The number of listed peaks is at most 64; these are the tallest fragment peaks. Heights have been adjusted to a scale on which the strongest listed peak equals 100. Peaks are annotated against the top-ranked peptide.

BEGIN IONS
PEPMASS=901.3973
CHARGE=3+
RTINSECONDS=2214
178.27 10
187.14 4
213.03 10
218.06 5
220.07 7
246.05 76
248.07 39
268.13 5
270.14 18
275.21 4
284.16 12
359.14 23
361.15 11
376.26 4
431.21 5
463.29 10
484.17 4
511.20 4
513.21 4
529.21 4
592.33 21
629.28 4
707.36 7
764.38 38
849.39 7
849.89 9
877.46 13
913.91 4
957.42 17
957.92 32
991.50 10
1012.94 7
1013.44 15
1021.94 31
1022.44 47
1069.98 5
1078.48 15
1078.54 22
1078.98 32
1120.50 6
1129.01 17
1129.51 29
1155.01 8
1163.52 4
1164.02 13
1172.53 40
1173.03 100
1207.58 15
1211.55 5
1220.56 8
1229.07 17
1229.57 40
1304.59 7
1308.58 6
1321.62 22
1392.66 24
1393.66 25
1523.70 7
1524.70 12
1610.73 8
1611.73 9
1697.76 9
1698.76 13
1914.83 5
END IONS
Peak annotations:
* 275.21 = y(2)
* 376.26 = y(3)
* 463.29 = y(4)
* 592.33 = y(5)
* 707.36 = y(6)
* 764.38 = y(7)
* 877.46 = y(8)
* 991.50 = y(9)
* 1078.54 = y(10)
* 1207.58 = y(11)
* 1321.62 = y(12)
* 1392.66 = y(13)
* 248.07 = b(2)
* 361.15 = b(3)
* 1304.59 = y(12)-NH3
* 513.21 = b(5)-H2O
* 220.07 = a(2)
* 284.16 = int LST[Dehydrated]
* 1393.66 = y(13) M+1
Matches:
- SC[Carbamidomethyl]LST[Dehydrated]IESESSM[Oxidation]ANESNIGDESTKK [tentative]
- SC[Carbamidomethyl]LS[Dehydrated]TIESESSM[Oxidation]ANESNIGDESTKK [doubtful]
The peaks do not settle the modification site.
Observed mass: 2701.170 Da

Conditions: organism=Saccharomyces cerevisiae. Recorded for this sample: run type: fraction series; material: purified MCM2-7 double hexamer-Sld3/Sld7 protein complex; treatment: BS3 crosslinking; dose: 5 mM BS3; extract: tryptic peptides, size exclusion enriched crosslinked peptides; fraction: SEC fraction 8. Proteolysis: trypsin. Source instrument: Orbitrap Fusion Lumos.